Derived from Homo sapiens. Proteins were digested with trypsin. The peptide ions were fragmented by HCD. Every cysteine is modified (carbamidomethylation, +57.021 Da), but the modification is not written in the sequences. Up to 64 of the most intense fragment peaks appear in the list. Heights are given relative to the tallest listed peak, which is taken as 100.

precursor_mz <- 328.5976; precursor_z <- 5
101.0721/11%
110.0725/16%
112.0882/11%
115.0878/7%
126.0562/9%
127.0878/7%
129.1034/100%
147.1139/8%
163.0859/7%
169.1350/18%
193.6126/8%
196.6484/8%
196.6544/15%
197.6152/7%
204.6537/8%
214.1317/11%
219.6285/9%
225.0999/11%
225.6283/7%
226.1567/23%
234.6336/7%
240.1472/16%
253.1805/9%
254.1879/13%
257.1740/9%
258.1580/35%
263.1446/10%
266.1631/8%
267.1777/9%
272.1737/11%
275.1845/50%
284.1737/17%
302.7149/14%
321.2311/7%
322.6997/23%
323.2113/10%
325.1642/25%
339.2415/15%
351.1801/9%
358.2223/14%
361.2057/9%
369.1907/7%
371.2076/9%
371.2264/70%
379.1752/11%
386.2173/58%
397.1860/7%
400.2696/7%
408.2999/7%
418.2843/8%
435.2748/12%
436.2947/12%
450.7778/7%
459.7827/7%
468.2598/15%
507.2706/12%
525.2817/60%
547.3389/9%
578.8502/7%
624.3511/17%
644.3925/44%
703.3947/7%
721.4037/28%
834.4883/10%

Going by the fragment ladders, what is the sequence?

For the precursor at m/z 328.5976 in charge state 5+, the neutral mass is 1637.952 Da.

y ions in order from the C-terminus, measured from water plus a proton (19.018):
y1 147.1139: +128.0961 = K
y2 284.1737: +137.0598 = H
y3 371.2076: +87.0339 = S
y4 468.2598: +97.0522 = P
y5 525.2817: +57.0219 = G
y6 624.3511: +99.0694 = V
y7 721.4037: +97.0526 = P
y8 834.4883: +113.0846 = L/I
MH+ minus the last y ion: 804.47 = an unread stretch

b ions in order from the N-terminus, measured from a proton (1.007):
b2 258.1580: +257.1507 = a gap (could be E + K, or R + T, in either order)
b3 386.2173: +128.0593 = Q

From b 386.2173, y 834.4883 and the neutral mass: 419.26 = an unread stretch

What the steps support is <gap 257.1507>Q<gap 419.26>LPVGPSHK; they leave the rest open. L is written for L/I.

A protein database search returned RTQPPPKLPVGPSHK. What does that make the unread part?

RT accounts for the 257.1507 gap (calc. 257.149).
PPPK accounts for the 419.26 gap (calc. 419.253).
Its calculated mass is 1637.937 Da, and the precursor gives 1637.952.

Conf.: confident
Annotation: 147.1139 y1, 284.1737 y2, 371.2076 y3, 468.2598 y4, 234.6336 y4^2+, 525.2817 y5, 263.1446 y5^2+, 624.3511 y6, 721.4037 y7, 361.2057 y7^2+, 834.4883 y8, 578.8502 y11^2+, 258.1580 b2, 386.2173 b3, 193.6126 b3^2+, 459.7827 b8^2+, 129.1034 y1-H2O, 266.1631 y2-H2O, 225.6283 y4-H2O^2+, 507.2706 y5-H2O, 703.3947 y7-H2O, 240.1472 b2-H2O, 369.1907 b3-NH3, 450.7778 b8-H2O^2+, 358.2223 a3, 323.2113 int. PPK, 339.2415 int. PKL, 379.1752 int. GPSH, 436.2947 int. PPKL, 101.0721 immonium Q, 110.0725 immonium H, 112.0882 immonium R-NH3